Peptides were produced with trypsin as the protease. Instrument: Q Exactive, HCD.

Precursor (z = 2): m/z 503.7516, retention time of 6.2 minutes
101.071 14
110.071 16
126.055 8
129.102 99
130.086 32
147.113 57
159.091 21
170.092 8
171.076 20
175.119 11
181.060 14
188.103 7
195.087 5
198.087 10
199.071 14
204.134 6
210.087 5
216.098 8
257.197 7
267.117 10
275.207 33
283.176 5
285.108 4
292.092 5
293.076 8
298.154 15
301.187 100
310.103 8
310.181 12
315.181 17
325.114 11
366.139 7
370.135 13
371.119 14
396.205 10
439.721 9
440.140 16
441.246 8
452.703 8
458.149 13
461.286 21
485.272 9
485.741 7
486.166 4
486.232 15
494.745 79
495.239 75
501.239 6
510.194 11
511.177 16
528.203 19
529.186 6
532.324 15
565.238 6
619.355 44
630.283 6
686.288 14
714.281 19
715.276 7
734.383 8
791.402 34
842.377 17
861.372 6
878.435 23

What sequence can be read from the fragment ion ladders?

Charge 2+ and m/z 503.7516 put the neutral mass of the precursor at 1005.489 Da.

y ions, from the C-terminus, starting at water plus a proton (19.018):
y1 147.113: +128.095 = K
y2 275.207: +128.094 = K
y3 461.286: +186.079 = W
y4 532.324: +71.038 = A
y5 619.355: +87.031 = S
y6 734.383: +115.028 = D
y7 791.402: +57.019 = G
y8 878.435: +87.033 = S
Spacing between the final y ion and MH+: 128.06 = Q

This spectrum was matched to QSGDSAWKK, which has a computed mass of 1005.488 Da.

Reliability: high
Peak identities: 101.071 [a1+] | 129.102 [y1-H2O+] | 130.086 [y1-NH3+] | 147.113 [y1+] | 159.091 [imm(W)] | 188.103 [a2+] | 198.087 [b2-H2O+] | 199.071 [b2-NH3+] | 216.098 [b2+] | 257.197 [y2-H2O+] | 275.207 [y2+] | 310.181 [y5++] | 315.181 [int(WK)] | 370.135 [b4-H2O+] | 371.119 [b4-NH3+] | 396.205 [y7++] | 439.721 [y8++] | 458.149 [b5-NH3+] | 461.286 [y3+] | 494.745 [precursor-H2O++] | 495.239 [precursor-NH3++] | 528.203 [b6-H2O+] | 529.186 [b6-NH3+] | 532.324 [y4+] | 619.355 [y5+] | 714.281 [b7-H2O+] | 734.383 [y6+] | 791.402 [y7+] | 842.377 [b8-H2O+] | 878.435 [y8+]